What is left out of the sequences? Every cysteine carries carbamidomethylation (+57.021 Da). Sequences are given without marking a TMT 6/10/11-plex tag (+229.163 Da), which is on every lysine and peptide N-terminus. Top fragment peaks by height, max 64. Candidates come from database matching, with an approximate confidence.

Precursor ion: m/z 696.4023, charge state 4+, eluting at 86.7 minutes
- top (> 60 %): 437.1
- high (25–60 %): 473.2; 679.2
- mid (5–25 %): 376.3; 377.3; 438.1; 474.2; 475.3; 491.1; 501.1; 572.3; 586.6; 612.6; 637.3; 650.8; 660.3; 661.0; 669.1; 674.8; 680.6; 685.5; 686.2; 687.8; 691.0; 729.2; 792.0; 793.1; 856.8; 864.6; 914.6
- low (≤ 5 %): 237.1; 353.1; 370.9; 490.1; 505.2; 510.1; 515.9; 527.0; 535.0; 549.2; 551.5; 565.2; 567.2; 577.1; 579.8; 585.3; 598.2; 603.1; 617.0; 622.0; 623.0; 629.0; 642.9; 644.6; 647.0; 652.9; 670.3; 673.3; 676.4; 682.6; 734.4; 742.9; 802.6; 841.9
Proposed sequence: VLGLQDTITAELVVIEDAAEPK
Confidence in the match: 90%
Mods: only the fixed ones; Monoisotopic mass: 2781.5781 Da; Backbone bonds with an ion: 3 of 21; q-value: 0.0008; Protein: Paralemmin-1 (PALM, O75781); Organism: Homo sapiens
Peak annotations: y1+ at 376.3, y2+ at 473.2, y2+ 13C at 474.2, b13++ at 792.0

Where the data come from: Organism(s): Homo sapiens. Sample conditions: material: cells (streptavidin-enriched proximity-labeled proteins); genotype: doxycycline-inducible AT1R-APEX overexpression; extract: biotin-streptavidin enrichment; method: TMT multiplexed labeling, Orbitrap. Protease: trypsin. MS2 fragmentation method: CID. Low-resolution MS/MS; allow 0.5 m/z on fragment masses.